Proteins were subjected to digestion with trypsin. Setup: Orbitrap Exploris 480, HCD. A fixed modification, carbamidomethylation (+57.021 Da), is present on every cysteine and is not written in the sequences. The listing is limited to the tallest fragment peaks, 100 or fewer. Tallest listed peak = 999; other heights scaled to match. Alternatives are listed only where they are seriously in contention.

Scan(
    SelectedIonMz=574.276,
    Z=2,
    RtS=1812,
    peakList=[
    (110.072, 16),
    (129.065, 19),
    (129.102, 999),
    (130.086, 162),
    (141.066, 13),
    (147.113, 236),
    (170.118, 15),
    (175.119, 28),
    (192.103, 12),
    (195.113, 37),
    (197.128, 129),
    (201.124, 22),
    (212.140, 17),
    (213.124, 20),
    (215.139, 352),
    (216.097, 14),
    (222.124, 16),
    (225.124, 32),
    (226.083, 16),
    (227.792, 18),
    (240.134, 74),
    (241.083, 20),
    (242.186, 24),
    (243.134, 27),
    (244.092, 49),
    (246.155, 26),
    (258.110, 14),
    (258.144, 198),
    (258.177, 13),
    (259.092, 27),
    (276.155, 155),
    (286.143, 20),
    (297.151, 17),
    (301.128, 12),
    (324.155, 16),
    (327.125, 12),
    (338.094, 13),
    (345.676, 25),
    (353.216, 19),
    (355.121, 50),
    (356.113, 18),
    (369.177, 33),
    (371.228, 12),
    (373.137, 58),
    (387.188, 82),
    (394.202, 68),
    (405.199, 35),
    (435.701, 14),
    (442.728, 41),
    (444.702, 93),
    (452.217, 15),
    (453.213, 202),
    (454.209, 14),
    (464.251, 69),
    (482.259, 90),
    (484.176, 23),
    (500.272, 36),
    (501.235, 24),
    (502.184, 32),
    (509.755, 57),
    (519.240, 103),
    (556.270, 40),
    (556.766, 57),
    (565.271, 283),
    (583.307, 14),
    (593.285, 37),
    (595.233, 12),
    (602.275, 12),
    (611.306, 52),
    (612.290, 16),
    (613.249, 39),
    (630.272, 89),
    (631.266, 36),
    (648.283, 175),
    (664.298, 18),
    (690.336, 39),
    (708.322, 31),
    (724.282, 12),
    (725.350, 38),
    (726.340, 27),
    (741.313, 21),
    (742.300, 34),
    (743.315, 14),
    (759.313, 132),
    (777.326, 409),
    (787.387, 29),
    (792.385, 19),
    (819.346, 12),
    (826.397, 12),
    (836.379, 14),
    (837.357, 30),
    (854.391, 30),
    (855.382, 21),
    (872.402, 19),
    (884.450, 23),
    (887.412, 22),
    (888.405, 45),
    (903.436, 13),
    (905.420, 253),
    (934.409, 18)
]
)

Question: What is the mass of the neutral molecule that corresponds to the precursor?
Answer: 1146.537 Da, obtained as 2 × (m/z − 1.00728).

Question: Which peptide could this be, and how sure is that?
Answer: ELKEENEEK (0.99)

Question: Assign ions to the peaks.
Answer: 129.10 [y1-H2O+]; 130.09 [y1-NH3+]; 147.11 [y1+]; 215.14 [a2+]; 216.10 [internal EN-CO]; 225.12 [b2-H2O+]; 226.08 [internal EN-H2O]; 241.08 [internal EE-H2O]; 242.19 [internal LK]; 243.13 [b2+]; 244.09 [internal EN]; 258.14 [y2-H2O+]; 259.09 [internal EE]; 276.16 [y2+]; 353.22 [b3-H2O+]; 371.23 [b3+]; 373.14 [internal EEN]; 387.19 [y3-H2O+]; 405.20 [y3+]; 444.70 [y7-NH3++]; 453.21 [y7++]; 482.26 [b4-H2O+]; 500.27 [b4+]; 501.24 [y4-H2O+]; 509.76 [y8++]; 519.24 [y4+]; 565.27 [precursor-H2O++]; 611.31 [b5-H2O+]; 612.29 [b5-NH3+]; 630.27 [y5-H2O+]; 648.28 [y5+]; 725.35 [b6-H2O+]; 759.31 [y6-H2O+]; 777.33 [y6+]; 854.39 [b7-H2O+]; 872.40 [b7+]; 887.41 [y7-H2O+]; 905.42 [y7+]

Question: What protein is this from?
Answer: Rho-associated protein kinase 2 (Rock2, P70336), residues 882 to 890.

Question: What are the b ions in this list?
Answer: b2, b3, b4 and b7.

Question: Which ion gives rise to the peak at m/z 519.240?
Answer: The ion observed at m/z 519.240 is y4+. It represents the last 4 residues (NEEK), charge 1+.

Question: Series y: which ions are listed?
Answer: y1, y2, y3, y4, y5, y6, y7 and y8.